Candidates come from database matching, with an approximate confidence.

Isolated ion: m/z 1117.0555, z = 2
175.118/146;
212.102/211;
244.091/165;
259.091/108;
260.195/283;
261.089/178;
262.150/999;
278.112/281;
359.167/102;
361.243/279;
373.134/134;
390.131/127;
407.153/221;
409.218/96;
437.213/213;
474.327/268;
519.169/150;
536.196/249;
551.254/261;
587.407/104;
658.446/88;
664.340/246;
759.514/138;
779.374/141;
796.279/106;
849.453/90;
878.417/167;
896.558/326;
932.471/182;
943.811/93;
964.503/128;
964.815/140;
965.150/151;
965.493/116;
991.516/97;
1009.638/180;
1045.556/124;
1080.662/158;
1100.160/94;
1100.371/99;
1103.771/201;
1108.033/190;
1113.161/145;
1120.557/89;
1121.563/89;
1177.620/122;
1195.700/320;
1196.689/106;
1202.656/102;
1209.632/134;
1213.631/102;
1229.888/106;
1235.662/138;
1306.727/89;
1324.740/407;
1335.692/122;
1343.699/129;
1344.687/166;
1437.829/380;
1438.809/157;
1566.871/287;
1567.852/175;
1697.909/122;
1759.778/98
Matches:
1. YNEEMELEDAIHTAILTLK	99%
Modifications: none; Molecular formula: C98H157N23O34S; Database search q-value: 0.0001; Protein match: Proteasome subunit alpha type (TRIADDRAFT_38289, B3S8J6)
Assigned peaks: 244.091 = internal-NE; 259.091 = internal-EE; 260.195 = y2+; 261.089 = b2-NH3+; 278.112 = b2+; 361.243 = y3+; 373.134 = internal-NEE; 390.131 = b3-NH3+; 407.153 = b3+; 437.213 = internal-DAIH; 474.327 = y4+; 519.169 = b4-NH3+; 536.196 = b4+; 587.407 = y5+; 658.446 = y6+; 796.279 = b6+; 849.453 = y15++; 896.558 = y8+; 1009.638 = y9+; 1080.662 = y10+; 1195.700 = y11+; 1306.727 = y12-H2O+; 1324.740 = y12+; 1437.829 = y13+; 1566.871 = y14+; 1697.909 = y15+; 1759.778 = b15+

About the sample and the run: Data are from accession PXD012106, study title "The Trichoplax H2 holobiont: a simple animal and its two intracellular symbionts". Source organism: Trichoplax sp. H2. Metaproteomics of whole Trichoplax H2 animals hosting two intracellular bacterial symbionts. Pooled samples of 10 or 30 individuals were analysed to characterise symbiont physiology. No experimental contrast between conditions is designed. Recorded for this sample: material: whole animals. Digest: trypsin. For these measurements the instrument was Q Exactive and fragmentation was done by HCD.